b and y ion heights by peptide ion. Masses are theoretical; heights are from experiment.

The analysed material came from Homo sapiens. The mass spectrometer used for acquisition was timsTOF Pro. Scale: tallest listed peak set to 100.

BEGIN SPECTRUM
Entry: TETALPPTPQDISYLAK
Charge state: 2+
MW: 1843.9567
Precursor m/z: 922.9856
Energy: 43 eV
#Peak m/z	abundance %	annotation
231.098	89	b2
331.234	57	y3
332.145	85	b3
403.182	100	b4
494.297	11	y4
516.266	76	b5
581.329	65	y5
613.319	76	b6
694.413	57	y6
710.372	27	b7
809.440	60	y7
811.420	35	b8
1034.552	58	y9
1036.531	11	b10
1135.599	24	y10
1232.652	31	y11
1329.705	67	y12
1513.826	66	y14
1698.859	29	b16
END SPECTRUM

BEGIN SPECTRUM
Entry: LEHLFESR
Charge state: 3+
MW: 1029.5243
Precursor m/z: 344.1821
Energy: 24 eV
#Peak m/z	abundance %	annotation
262.151	47	y2
380.193	44	b3
391.194	44	y3
394.706	100	y6 2+
459.227	48	y7 2+
538.262	54	y4
651.346	37	y5
END SPECTRUM

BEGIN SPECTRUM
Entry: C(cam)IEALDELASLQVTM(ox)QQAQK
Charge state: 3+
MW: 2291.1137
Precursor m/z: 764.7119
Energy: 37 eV
#Peak m/z	abundance %	annotation
274.122	52	b2
275.171	13	y2
346.208	32	y3
403.165	28	b3
425.708	72	y7 2+
474.202	100	b4
474.267	6	y4
475.242	44	y8 2+
539.271	53	y9 2+
587.286	59	b5
602.326	58	y5
702.313	53	b6
749.361	39	y6
831.355	55	b7
850.409	48	y7
853.425	14	y15 2+
944.439	60	b8
949.477	37	y8
1015.477	7	b9
1077.536	56	y9
1102.509	31	b10
1190.620	12	y10
1215.593	23	b11
1277.652	36	y11
1348.689	30	y12
1442.720	43	b13
END SPECTRUM

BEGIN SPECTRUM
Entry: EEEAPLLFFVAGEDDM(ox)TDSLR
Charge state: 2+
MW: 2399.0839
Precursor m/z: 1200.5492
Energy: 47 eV
#Peak m/z	abundance %	annotation
375.235	33	y3
388.135	32	b3
459.172	68	b4
556.225	32	b5
591.310	51	y5
669.309	13	b6
738.345	58	y6
782.393	78	b7
853.372	46	y7
929.461	28	b8
968.399	13	y8
1076.530	86	b9
1097.442	99	y9
1154.463	41	y10
1175.598	100	b10
1225.500	73	y11
1324.568	76	y12
1618.705	21	y14
END SPECTRUM

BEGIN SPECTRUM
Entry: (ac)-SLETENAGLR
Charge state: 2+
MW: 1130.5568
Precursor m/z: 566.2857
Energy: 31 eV
#Peak m/z	abundance %	annotation
243.134	27	b2
345.224	37	y3
372.177	23	b3
416.262	22	y4
473.224	12	b4
530.305	44	y5
602.267	18	b5
659.347	45	y6
760.395	100	y7
787.347	5	b7
889.437	51	y8
1002.521	19	y9
END SPECTRUM

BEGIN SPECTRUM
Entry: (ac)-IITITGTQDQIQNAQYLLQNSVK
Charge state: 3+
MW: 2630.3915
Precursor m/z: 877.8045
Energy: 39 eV
#Peak m/z	abundance %	annotation
269.186	34	b2
333.213	40	y3
370.234	41	b3
447.256	100	y4
483.318	73	b4
546.806	51	y9 2+
575.315	63	y5
584.365	46	b5
639.346	7	y11 2+
641.387	21	b6
688.399	54	y6
703.375	37	y12 2+
742.435	35	b7
759.917	21	y13 2+
801.483	40	y7
870.493	44	b8
945.489	38	y16 2+
964.546	51	y8
985.520	14	b9
1024.524	43	y18 2+
1075.048	21	y19 2+
1092.605	33	y9
1113.579	22	b10
1131.590	53	y20 2+
1163.642	22	y10
1277.685	37	y11
1405.743	28	y12
END SPECTRUM

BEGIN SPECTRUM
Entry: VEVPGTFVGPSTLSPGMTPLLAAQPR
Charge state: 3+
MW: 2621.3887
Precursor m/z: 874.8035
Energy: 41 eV
#Peak m/z	abundance %	annotation
229.118	24	b2
272.172	37	y2
328.187	49	b3
328.198	42	y6 2+
400.230	63	y3
425.239	39	b4
433.266	74	y8 2+
471.267	8	y4
483.790	48	y9 2+
542.305	43	y5
583.309	24	b6
626.348	100	y12 2+
655.389	77	y6
669.864	30	y13 2+
730.377	37	b7
768.473	8	y7
829.445	48	b8
865.525	71	y8
886.467	35	b9
897.483	51	y18 2+
947.017	61	y19 2+
966.573	8	y9
1070.552	23	b11
1097.614	52	y10
1099.586	17	y22 2+
1148.112	33	y23 2+
1154.635	27	y11
1251.688	56	y12
1284.683	24	b13
1338.720	42	y13
1371.715	55	b14
END SPECTRUM

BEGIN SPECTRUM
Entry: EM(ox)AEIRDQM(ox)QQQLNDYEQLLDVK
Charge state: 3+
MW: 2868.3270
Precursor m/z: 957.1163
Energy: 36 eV
#Peak m/z	abundance %	annotation
246.181	75	y2
277.085	70	b2
348.122	74	b3
361.208	36	y3
422.742	61	y7 2+
474.292	48	y4
477.165	100	b4
568.739	51	b9 2+
587.376	23	y5
590.249	81	b5
632.768	90	b10 2+
696.798	64	b11 2+
715.435	38	y6
739.380	69	y12 2+
746.350	28	b6
760.827	96	b12 2+
803.410	59	y13 2+
817.369	78	b13 2+
844.477	43	y7
861.377	41	b7
867.439	49	y14 2+
874.391	79	b14 2+
931.904	90	b15 2+
940.957	46	y15 2+
989.436	37	b8
1004.986	33	y16 2+
1007.541	27	y8
1013.436	69	b16 2+
1077.957	60	b17 2+
1122.568	25	y9
1136.471	10	b9
1140.550	49	y18 2+
1141.986	29	b18 2+
1197.092	50	y19 2+
1198.528	31	b19 2+
1236.611	38	y10
1255.070	51	b20 2+
1261.613	49	y20 2+
1297.132	50	y21 2+
1312.584	49	b21 2+
1349.695	12	y11
1362.118	21	b22 2+
1392.588	34	b11
END SPECTRUM

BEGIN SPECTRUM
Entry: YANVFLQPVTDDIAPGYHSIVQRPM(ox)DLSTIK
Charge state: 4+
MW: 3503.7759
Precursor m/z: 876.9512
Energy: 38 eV
#Peak m/z	abundance %	annotation
235.108	31	b2
349.151	100	b3
448.219	58	b4
448.277	16	y4
561.361	28	y5
595.287	41	b5
602.821	36	y10 2+
652.356	36	y11 2+
708.372	42	b6
752.414	41	y13 2+
820.943	39	y14 2+
836.430	15	b7
933.483	55	b8
979.512	65	y17 2+
1015.030	45	y18 2+
1032.551	6	b9
1071.572	44	y19 2+
1129.086	40	y20 2+
1186.599	27	y21 2+
1215.110	29	b22 2+
1237.123	52	y22 2+
1286.657	41	y23 2+
1335.184	29	y24 2+
END SPECTRUM

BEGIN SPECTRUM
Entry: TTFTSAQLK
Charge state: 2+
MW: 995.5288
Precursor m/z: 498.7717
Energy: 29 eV
#Peak m/z	abundance %	annotation
260.197	35	y2
388.255	18	y3
459.293	37	y4
538.251	6	b5
546.325	30	y5
609.288	14	b6
647.372	100	y6
794.441	41	y7
850.430	12	b8
895.488	14	y8
END SPECTRUM

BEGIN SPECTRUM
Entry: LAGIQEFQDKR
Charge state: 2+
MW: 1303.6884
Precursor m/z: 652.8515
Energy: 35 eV
#Peak m/z	abundance %	annotation
242.150	71	b3
303.214	77	y2
355.234	22	b4
418.241	33	y3
483.293	23	b5
546.299	33	y4
612.335	10	b6
693.368	89	y5
822.410	100	y6
887.462	14	b8
950.469	85	y7
1002.489	30	b9
1063.553	27	y8
1120.575	11	y9
1191.612	27	y10
END SPECTRUM

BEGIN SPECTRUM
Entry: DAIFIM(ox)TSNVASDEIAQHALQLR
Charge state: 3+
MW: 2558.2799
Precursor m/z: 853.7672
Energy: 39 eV
#Peak m/z	abundance %	annotation
288.203	21	y2
300.155	78	b3
416.262	36	y3
447.224	93	b4
529.346	69	y4
560.308	100	b5
589.836	21	y10 2+
600.383	59	y5
647.349	33	y11 2+
690.865	28	y12 2+
707.343	24	b6
726.384	27	y13 2+
737.442	56	y6
775.918	20	y14 2+
808.391	23	b7
832.939	51	y15 2+
865.500	6	y7
876.455	46	y16 2+
926.979	83	y17 2+
936.537	14	y8
1000.497	83	y18 2+
1049.621	29	y9
1057.039	69	y19 2+
1072.520	6	b20 2+
1108.534	6	b10
1130.573	37	y20 2+
1136.549	41	b21 2+
1178.664	20	y10
1179.571	7	b11
1380.723	15	y12
1451.760	20	y13
END SPECTRUM

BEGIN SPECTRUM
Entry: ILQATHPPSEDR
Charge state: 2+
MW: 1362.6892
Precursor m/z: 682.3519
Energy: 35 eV
#Peak m/z	abundance %	annotation
227.175	23	b2
419.188	25	y3
426.271	15	b4
506.221	12	y4
527.319	15	b5
603.273	20	y5
664.378	32	b6
700.326	100	y6
837.385	25	y7
938.433	17	y8
1009.470	11	y9
1137.528	20	y10
1189.585	8	b11
END SPECTRUM